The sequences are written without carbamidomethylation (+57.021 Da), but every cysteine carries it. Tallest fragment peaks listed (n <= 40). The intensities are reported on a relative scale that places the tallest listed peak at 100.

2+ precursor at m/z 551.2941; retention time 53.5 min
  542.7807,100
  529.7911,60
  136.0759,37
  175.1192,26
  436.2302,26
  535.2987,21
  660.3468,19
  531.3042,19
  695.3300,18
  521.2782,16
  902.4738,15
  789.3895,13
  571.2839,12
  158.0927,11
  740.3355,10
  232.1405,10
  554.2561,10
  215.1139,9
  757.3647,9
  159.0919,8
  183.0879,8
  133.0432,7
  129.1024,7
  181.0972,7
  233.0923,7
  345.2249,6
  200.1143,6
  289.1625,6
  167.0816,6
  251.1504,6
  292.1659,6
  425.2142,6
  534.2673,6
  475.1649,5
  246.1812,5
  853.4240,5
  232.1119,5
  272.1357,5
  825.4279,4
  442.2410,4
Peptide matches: {"(+43.01)-RLEEWLGR": "99%"}
Elemental formula: C48H76N16O14; Intensity explained: 53%; Cleavages seen: 7 of 7; Species: Homo sapiens; Order not shown by the fragments: none
Explained peaks: y1-17 158.0927, W immonium 159.0919, y1 175.1192, b1 200.1143, y2-17 215.1139, y2 232.1405, y3 345.2249, b3-17 425.2142, b3 442.2410, y4 531.3042, parent-17^2+ 542.7807, b4-17 554.2561, b4 571.2839, y5 660.3468, b5-17 740.3355, b5 757.3647, y6 789.3895, b6-17 853.4240, y7 902.4738

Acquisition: Taxonomy: Homo sapiens. Recorded for this sample: clinical group: histologically normal; time: adult; material: monocytes; extract: basic reversed-phase peptide fractionation; method: basic reversed-phase fractionation, LTQ Orbitrap Elite; fraction: 26. Digest: trypsin. Precursor fragmentation: HCD.